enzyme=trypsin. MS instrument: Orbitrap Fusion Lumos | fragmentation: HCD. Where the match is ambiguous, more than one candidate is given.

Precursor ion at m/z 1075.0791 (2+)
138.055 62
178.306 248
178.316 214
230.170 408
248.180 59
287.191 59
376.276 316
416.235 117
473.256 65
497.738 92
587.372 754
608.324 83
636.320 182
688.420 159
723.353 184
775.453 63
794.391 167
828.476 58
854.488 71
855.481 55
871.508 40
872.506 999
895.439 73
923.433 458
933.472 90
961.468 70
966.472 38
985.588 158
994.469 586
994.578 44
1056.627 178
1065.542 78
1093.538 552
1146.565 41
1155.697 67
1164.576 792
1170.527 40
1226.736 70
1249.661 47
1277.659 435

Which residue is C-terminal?
Lysine (K)

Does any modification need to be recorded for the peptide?
Yes, as follows: a TMT 6/10/11-plex tag on the N-terminus and a TMT 6/10/11-plex tag on K17.

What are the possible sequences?
[TMT6plex]-GEGYSAEAVALPSTPNK[TMT6plex] 0.99

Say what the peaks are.
- y6, 872.506
- b10, 1164.576
- y3, 587.372
- b8, 994.469
- b9, 1093.538
- b7, 923.433
- b11, 1277.659
- tag ion, 230.170
- y1, 376.276
- b5, 723.353
- b4, 636.320
- y8, 1056.627
- b6, 794.391
- y4, 688.420
- y7, 985.588
- b2, 416.235
- a4, 608.324
- a9, 1065.542
- a7, 895.439
- y6-H2O, 854.488
- y10, 1226.736
- y9, 1155.697
- b3, 473.256
- y5, 775.453
- b1, 287.191
- y6-NH3, 855.481
- a11, 1249.661
- b10-H2O, 1146.565
- a8, 966.472

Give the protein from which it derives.
Kinesin-like protein KIN-14A (KIN14A, Q9LX99), residues 685 to 701; number of other genes with the same peptide: 4.